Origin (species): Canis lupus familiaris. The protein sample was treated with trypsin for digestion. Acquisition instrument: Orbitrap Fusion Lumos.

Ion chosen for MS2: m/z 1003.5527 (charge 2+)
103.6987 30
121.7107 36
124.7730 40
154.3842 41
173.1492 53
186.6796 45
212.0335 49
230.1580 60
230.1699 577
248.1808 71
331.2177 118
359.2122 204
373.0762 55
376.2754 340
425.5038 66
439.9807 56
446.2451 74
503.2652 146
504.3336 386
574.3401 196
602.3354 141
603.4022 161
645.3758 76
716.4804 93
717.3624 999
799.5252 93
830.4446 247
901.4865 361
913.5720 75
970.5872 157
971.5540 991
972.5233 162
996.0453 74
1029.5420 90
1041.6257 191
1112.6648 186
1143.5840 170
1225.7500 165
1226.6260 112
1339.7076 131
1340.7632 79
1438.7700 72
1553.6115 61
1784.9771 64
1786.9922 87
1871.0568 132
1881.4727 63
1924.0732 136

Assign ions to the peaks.
tag ion at 230.1699, a1 at 331.2177, b1 at 359.2122, y1 at 376.2754, b2 at 446.2451, b3 at 503.2652, y2 at 504.3336, a4 at 574.3401, b4 at 602.3354, y3 at 603.4022, y10++ at 645.3758, y4 at 716.4804, b5 at 717.3624, y5-CH4SO at 799.5252, b6 at 830.4446, b7 at 901.4865, y6-CH4SO at 913.5720, y7-CH4SO at 970.5872, parent-CH4SO++ at 971.5540, b8 at 972.5233, b9 at 1029.5420, y8-CH4SO at 1041.6257, y9-CH4SO at 1112.6648, b10 at 1143.5840, y10-CH4SO at 1225.7500, b11-CH4SO at 1226.6260, b12-CH4SO at 1339.7076, b13-CH4SO at 1438.7700

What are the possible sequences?
(+229.16)-ESGVDIAAGNM(+15.99)LVQK(+229.16)
Reliability: 99%

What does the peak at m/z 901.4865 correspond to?
m/z 901.4865, ion b7, the first 7 residues (ESGVDIA), charge 1+.